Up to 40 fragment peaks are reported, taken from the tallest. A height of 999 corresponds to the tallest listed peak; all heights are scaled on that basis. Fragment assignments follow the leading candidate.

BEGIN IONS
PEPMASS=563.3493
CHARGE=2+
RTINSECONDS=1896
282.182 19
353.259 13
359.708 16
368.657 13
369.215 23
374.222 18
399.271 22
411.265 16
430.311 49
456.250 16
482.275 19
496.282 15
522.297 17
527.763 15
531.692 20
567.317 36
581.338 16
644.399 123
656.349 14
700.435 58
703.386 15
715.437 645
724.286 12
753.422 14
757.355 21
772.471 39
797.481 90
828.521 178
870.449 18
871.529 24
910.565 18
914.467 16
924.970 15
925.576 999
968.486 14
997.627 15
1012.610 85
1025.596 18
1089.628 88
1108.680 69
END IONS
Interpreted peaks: 644.399 (y6), 715.437 (y7), 828.521 (y8), 925.576 (y9), 1012.610 (y10), 411.265 (b4), 282.182 (internal PIA), 369.215 (internal SPIA), 496.282 (internal PIAVD), 567.317 (internal PIAVDA)
Hits: {"LSPIAVDAVLK": "99%"}
Calculated mass: 1124.6805 Da
Share of listed intensity explained: 73%
Cleavages seen: 5 of 10
Protein match: T-complex protein 1 subunit delta (AM587_10005377, W2HWA4)
Position in protein: 174-184
Protein's organism: Phytophthora nicotianae

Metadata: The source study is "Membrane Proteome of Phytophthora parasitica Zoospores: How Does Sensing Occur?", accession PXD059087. The analysed material came from Phytophthora nicotianae. Sample conditions: material: zoospore flagella membrane fraction; time: zoospore stage; medium: V8 liquid medium, then 2% water agar for 7 days, zoospores released in water; extract: membrane-enriched (Mem-PER), SDS-PAGE gel band in-gel tryptic digest. The peptides come from proteins digested with trypsin. Instrument = timsTOF Pro.